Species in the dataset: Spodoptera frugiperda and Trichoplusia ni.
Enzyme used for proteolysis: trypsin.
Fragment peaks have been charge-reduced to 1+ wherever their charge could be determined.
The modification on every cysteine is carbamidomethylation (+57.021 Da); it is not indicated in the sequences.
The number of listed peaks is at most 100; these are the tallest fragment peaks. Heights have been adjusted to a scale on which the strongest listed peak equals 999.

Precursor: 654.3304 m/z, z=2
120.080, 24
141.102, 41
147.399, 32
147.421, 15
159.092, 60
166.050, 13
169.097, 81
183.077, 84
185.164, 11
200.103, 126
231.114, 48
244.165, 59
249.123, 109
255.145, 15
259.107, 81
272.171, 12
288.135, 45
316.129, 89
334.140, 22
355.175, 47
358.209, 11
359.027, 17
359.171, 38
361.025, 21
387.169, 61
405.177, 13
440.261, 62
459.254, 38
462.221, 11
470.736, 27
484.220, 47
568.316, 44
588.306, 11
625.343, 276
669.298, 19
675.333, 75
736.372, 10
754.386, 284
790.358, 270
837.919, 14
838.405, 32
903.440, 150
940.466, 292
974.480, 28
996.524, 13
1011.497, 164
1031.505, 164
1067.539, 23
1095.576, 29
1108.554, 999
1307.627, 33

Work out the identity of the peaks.
272.171 = y2+ | 440.261 = y4+ | 568.316 = y6+ | 625.343 = y7+ | 754.386 = y8+ | 940.466 = y9+ | 470.736 = y9++ | 1011.497 = y10+ | 1108.554 = y11+ | 200.103 = b2+ | 255.145 = y2-NH3+ | 736.372 = y8-H2O+ | 462.221 = y9-NH3++ | 183.077 = b2-NH3+ | 141.102 = int PA-CO | 169.097 = int PA | 288.135 = int WE-CO | 316.129 = int WE | 355.175 = int PAW | 387.169 = int AWE | 484.220 = int PAWE | 159.092 = imm(W)

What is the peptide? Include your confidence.
AQPAWEGGAPAPR (99%)

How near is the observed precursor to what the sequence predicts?
Error in ppm: +3.4 (calculated m/z 654.3282).

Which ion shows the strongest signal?
Peak m/z 1108.554 -> y11+: the last 11 residues (PAWEGGAPAPR), charge 1+.

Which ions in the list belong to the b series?
b2.